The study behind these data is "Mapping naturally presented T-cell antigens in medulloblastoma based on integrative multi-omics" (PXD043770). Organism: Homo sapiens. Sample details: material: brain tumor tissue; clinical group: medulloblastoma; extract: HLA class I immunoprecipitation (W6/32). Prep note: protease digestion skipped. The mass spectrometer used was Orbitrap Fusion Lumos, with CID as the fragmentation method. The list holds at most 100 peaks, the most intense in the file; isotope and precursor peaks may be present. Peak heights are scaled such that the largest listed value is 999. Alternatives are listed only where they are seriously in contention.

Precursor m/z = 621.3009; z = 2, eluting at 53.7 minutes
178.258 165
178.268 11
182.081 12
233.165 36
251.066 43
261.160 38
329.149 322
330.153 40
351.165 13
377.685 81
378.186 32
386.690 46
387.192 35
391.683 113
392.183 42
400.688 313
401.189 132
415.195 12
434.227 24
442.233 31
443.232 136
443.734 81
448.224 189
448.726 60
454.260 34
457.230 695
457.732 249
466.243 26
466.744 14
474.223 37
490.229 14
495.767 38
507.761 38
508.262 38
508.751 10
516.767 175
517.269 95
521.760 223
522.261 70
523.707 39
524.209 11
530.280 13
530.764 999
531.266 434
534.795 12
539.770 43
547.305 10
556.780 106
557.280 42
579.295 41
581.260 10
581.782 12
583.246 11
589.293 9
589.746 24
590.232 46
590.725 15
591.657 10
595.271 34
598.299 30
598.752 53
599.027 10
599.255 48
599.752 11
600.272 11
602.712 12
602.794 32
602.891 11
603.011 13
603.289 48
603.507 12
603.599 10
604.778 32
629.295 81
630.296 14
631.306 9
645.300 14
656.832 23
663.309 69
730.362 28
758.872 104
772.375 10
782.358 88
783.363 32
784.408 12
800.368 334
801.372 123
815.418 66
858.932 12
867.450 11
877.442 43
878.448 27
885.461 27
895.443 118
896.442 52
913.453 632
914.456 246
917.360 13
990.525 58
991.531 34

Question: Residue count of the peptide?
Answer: 9 residues.

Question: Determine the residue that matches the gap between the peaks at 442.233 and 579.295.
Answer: The gap comes to 137.062. The residue that fits is histidine (H), residue mass 137.059.

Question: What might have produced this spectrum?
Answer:
* EERTFHIFY, 0.99

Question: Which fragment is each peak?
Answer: 182.081 [y1]; 233.165 [int IF-CO]; 261.160 [int IF]; 329.149 [y2]; 330.153 [y2 iso1]; 391.683 [b6-H2O++]; 392.183 [b6-H2O++ iso1]; 400.688 [b6++]; 401.189 [b6++ iso1]; 415.195 [b3]; 442.233 [y3]; 448.224 [b7-H2O++]; 448.726 [b7-H2O++ iso1]; 457.230 [b7++]; 457.732 [b7++ iso1]; 521.760 [b8-H2O++]; 522.261 [b8-H2O++ iso1]; 530.764 [b8++]; 531.266 [b8++ iso1]; 556.780 [y8++]; 557.280 [y8++ iso1]; 579.295 [y4]; 645.300 [b5-H2O]; 663.309 [b5]; 772.375 [a6]; 782.358 [b6-H2O]; 783.363 [b6-H2O iso1]; 800.368 [b6]; 801.372 [b6 iso1]; 885.461 [a7]; 895.443 [b7-H2O]; 896.442 [b7-H2O iso1]; 913.453 [b7]; 914.456 [b7 iso1]

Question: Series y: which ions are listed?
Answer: y1, y2, y3, y4 and y8.

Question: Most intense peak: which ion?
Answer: The identity of the m/z 530.764 peak is b8++: the first 8 residues (EERTFHIF), charge 2+.

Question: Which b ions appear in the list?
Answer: b3, b5, b6, b7 and b8.